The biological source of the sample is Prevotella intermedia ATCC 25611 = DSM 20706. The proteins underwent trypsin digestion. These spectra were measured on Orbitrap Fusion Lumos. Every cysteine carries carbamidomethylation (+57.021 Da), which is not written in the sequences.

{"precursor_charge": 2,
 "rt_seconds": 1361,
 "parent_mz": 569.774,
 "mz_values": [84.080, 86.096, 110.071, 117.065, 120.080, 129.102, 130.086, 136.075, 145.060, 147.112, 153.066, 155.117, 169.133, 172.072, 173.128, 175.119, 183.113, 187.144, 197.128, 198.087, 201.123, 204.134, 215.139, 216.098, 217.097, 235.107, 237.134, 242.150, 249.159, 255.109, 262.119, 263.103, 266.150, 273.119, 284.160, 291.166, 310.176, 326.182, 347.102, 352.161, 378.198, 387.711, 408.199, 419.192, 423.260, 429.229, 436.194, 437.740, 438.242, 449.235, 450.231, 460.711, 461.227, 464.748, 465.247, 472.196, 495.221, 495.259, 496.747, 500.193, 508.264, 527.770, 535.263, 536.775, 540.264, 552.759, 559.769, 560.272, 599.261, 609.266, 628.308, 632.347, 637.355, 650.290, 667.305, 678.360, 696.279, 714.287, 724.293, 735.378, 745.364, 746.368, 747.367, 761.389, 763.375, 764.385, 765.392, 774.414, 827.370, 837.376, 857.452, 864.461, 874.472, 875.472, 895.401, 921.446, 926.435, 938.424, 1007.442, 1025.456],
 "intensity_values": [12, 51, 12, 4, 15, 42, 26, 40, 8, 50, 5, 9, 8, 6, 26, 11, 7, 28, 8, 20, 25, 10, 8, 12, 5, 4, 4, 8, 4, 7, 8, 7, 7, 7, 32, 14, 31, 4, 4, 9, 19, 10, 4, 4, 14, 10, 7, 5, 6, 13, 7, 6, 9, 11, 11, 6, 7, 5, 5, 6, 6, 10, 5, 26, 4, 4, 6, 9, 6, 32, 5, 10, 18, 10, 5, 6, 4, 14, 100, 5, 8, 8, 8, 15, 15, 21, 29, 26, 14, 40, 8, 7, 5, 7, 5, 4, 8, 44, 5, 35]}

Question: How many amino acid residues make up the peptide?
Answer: The peptide is 11 residues long.

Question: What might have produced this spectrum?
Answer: LSTIDCASSGK (firm, 99%)

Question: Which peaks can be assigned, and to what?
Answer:
84.08 imm K-NH3
86.10 imm L/I
129.10 y1-H2O
130.09 y1-NH3
147.11 y1
173.13 a2
183.11 b2-H2O
201.12 b2
204.13 y2
284.16 b3-H2O
291.17 y3
347.10 internal DCA
378.20 y4
419.19 y8++
449.24 y5
460.71 y9-H2O++
609.27 y6
724.29 y7
837.38 y8
938.42 y9
1007.44 y10-H2O
1025.46 y10
Probable second peptide in the scan: GSAM[Oxidation]HVDLYK (2+, m/z 568.77): b2 145.06, b3 216.10, y2 310.18, y3 423.26, b5 500.19, b6 599.26, y5 637.36, b7 714.29, y6 774.41, b8 827.37, y7 921.45